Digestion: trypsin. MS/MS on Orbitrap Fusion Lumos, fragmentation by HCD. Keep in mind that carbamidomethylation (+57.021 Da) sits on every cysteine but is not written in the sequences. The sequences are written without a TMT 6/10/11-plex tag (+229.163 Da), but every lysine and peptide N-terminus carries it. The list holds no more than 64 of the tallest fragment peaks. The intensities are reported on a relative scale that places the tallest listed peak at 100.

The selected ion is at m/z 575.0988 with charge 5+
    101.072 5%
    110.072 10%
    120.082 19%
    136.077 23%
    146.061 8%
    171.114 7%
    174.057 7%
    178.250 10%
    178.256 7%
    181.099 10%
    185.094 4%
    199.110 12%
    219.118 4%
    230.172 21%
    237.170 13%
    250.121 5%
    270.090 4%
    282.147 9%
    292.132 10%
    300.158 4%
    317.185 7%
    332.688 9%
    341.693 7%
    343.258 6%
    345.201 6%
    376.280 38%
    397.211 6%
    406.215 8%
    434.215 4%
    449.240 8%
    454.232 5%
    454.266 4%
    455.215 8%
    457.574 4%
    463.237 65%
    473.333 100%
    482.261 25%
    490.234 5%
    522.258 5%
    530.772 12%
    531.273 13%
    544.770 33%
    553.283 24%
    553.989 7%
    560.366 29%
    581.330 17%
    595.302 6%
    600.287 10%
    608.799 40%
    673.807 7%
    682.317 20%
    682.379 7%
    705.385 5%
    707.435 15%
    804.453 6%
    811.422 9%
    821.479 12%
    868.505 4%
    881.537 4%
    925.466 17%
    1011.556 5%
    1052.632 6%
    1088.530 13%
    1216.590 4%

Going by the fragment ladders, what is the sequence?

The neutral mass is 2870.458 Da for the 5+ precursor at m/z 575.0988.

The y ladder begins at 19.018 (water plus a proton) and is read from the C-terminus:
y1 376.280: +357.262 = K(+229.16)
y2 473.333: +97.053 = P
y3 560.366: +87.033 = S
y4 707.435: +147.069 = F
y5 821.479: +114.044 = N
y6 1011.556: +190.077 = W(+3.99)
Last y ion to MH+: 1859.91 = an unread stretch

b series | from N-terminus | start H+ (1.007):
b1 345.201: +344.194 = D with the terminal +229.16
b2 482.261: +137.060 = H
b3 581.330: +99.069 = V
b4 682.379: +101.049 = T
b5 811.422: +129.043 = E
b6 925.466: +114.044 = N
b7 1088.530: +163.064 = Y
b8 1216.590: +128.060 = Q

Given the precursor mass, the b ion at 1216.590 and the y ion at 1011.556 break bonds that are 644.33 apart: an unread stretch

That gives DHVTENYQ<gap 644.33>W[Trp->Kynurenin]NFSPK; these steps do not settle the rest.

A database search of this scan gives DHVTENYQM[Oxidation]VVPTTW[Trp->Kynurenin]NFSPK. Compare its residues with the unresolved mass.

The gap of 644.33 is M[Oxidation]VVPTT, calculated 644.320.
The whole peptide comes to 2870.431 Da, against 2870.458 measured.

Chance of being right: 90%
Annotated peaks:
| m/z | ion |
|---|---|
| 101.072 | imm Q |
| 110.072 | imm H |
| 120.082 | imm F |
| 136.077 | imm Y |
| 171.114 | int PT-CO |
| 181.099 | int PT-H2O |
| 185.094 | int SP |
| 199.110 | int PT |
| 230.172 | tag ion |
| 237.170 | y2++ |
| 282.147 | int PTT-H2O |
| 292.132 | int YQ |
| 300.158 | int PTT |
| 332.688 | b4-H2O++ |
| 341.693 | b4++ |
| 345.201 | b1 |
| 376.280 | y1 |
| 397.211 | b5-H2O++ |
| 406.215 | b5++ |
| 454.232 | b6-H2O++ |
| 454.266 | a2 |
| 463.237 | b6++ |
| 473.333 | y2 |
| 482.261 | b2 |
| 490.234 | int PTTW[Trp->Kynurenin] |
| 544.770 | b7++ |
| 560.366 | y3 |
| 581.330 | b3 |
| 600.287 | b8-NH3++ |
| 608.799 | b8++ |
| 673.807 | b9-NH3++ |
| 682.317 | b9++ |
| 682.379 | b4 |
| 707.435 | y4 |
| 804.453 | y5-NH3 |
| 811.422 | b5 |
| 821.479 | y5 |
| 925.466 | b6 |
| 1011.556 | y6 |
| 1088.530 | b7 |
| 1216.590 | b8 |